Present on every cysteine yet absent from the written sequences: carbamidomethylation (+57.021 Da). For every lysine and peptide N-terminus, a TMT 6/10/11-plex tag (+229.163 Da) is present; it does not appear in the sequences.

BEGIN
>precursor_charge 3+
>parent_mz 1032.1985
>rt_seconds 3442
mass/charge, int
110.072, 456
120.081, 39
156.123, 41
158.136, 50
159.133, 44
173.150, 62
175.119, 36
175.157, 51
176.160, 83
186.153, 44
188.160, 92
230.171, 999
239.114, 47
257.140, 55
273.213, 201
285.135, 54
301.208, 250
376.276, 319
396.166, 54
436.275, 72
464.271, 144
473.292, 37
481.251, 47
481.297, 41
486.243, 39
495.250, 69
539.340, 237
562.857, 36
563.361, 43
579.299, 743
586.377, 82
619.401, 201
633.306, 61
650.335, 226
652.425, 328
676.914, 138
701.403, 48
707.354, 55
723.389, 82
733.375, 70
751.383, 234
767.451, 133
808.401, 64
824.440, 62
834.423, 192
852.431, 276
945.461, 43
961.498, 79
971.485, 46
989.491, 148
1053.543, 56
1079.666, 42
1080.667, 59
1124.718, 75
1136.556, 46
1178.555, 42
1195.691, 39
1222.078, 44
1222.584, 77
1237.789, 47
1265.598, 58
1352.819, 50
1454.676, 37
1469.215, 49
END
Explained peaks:
mz,ion
110.07,imm(H)
120.08,imm(F)
230.17,whole tag
239.11,int(TH)
257.14,int(HF-CO)
273.21,a1
285.14,int(HF)
301.21,b1
376.28,y1
436.28,a2
464.27,b2
473.29,int(KD)
486.24,b7-H2O++
495.25,b7++
539.34,y2
562.86,y5++
563.36,y5++ M+1
579.30,b3
586.38,int(DIK)
619.40,y6++
633.31,b9++
650.34,b4
652.43,y3
676.91,y7++
701.40,int(DDIK)
723.39,a5
733.38,b5-H2O
751.38,b5
767.45,y4
824.44,a6
834.42,b6-H2O
852.43,b6
961.50,a7
971.49,b7-H2O
989.49,b7
1053.54,y13++
1124.72,y5
1136.56,b8
1222.08,b17++
1222.58,b17++ M+1
1237.79,y6
1265.60,b9
1352.82,y7
Ranking:
#1 AYDATTHFETTCDDIKDIYK: high, 99%
Modifications: only the fixed ones
Chemical formula: C129[13C]12H215N28[15N]3O44S
Precursor mass error: +5.3 ppm
Matched intensity: 86%
Bonds covered: 16 of 19
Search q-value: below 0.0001
Protein: Rab GDP dissociation inhibitor beta (Gdi2, Q61598)
Location: 403-422
Species: Mus musculus
Neutral mass: 3093.574 Da

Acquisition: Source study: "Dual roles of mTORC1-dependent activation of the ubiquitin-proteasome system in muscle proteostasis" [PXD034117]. Sample source (organism): Mus musculus. Proteomics of mouse muscle with chronic mTORC1 stimulation through muscle-specific Tsc1 deletion, with or without PKB/Akt stimulation, compared with controls. The study tests how mTORC1 drives ubiquitin-proteasome system stimulation and muscle atrophy. Recorded for this sample: material: skeletal muscle. The proteins underwent trypsin digestion. The measurements were made on Q Exactive HF.